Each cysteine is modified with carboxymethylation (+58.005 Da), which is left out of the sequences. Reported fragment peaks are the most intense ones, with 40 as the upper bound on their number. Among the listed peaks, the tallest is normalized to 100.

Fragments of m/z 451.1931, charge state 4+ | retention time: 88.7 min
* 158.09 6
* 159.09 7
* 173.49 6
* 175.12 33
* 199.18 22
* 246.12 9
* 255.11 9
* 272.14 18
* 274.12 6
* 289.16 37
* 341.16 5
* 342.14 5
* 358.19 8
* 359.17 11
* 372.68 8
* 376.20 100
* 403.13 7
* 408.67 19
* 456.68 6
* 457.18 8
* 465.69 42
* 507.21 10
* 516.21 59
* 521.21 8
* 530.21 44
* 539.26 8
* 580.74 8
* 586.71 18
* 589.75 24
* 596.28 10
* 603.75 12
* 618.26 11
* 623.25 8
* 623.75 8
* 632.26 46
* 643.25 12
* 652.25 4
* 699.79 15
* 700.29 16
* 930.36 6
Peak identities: 376.20 = y3, 289.16 = y2, 175.12 = y1, 199.18 = a2, 272.14 = y2-17, 359.17 = y3-17, 596.28 = y5, 358.19 = y3-18, 539.26 = y4, 159.09 = imm W, 930.36 = b7, 158.09 = y1-17
Sequences that fit:
1. LISWYDNEFGYSNR with a calcium ion in place of two protons (+37.947 Da) (unlocalised), uncertain

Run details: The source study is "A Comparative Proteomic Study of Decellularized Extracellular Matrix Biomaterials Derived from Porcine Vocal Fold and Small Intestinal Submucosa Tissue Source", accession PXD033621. Taxon: Sus scrofa. Experimental condition: material: vocal fold; treatment: decellularized. Proteins were proteolysed with trypsin. The peptides were measured on Orbitrap Fusion.